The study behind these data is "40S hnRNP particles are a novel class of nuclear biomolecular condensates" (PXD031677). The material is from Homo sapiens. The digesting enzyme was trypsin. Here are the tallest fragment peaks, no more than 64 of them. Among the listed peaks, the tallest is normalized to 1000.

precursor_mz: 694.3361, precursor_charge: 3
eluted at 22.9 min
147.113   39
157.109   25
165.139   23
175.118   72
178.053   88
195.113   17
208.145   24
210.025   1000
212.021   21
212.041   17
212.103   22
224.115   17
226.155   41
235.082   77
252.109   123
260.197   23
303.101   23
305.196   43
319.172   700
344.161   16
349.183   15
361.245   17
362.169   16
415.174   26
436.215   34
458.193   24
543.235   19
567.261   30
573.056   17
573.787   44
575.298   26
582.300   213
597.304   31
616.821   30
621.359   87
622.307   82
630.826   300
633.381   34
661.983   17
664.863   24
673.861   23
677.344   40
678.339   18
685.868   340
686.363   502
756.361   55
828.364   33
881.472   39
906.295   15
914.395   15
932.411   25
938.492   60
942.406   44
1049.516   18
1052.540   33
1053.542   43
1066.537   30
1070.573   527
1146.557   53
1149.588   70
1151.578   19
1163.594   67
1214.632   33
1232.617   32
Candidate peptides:
#1 NHYQM(ox)KNPNGPYPYTLK, probability 90%
Mods: oxidation on M5
Mass error: +1.4 ppm
Intensity explained: 14%
Bond coverage: 11 of 16
Cleavage: one end was not made by the enzyme
Residues the ladder does not order: N1-H2, M5-N7, P11-Y12, P13-Y14
Assigned peaks: [(147.113, "y1"), (224.115, "a2"), (235.082, "b2-NH3"), (252.109, "b2"), (260.197, "y2"), (361.245, "y3"), (415.174, "b3"), (458.193, "b7-NH3++"), (543.235, "b4"), (575.298, "y10++"), (621.359, "y5"), (881.472, "y7"), (914.395, "b7-H2O"), (932.411, "b7"), (938.492, "y8"), (1052.540, "y9"), (1053.542, "y9 isotope"), (1149.588, "y10")]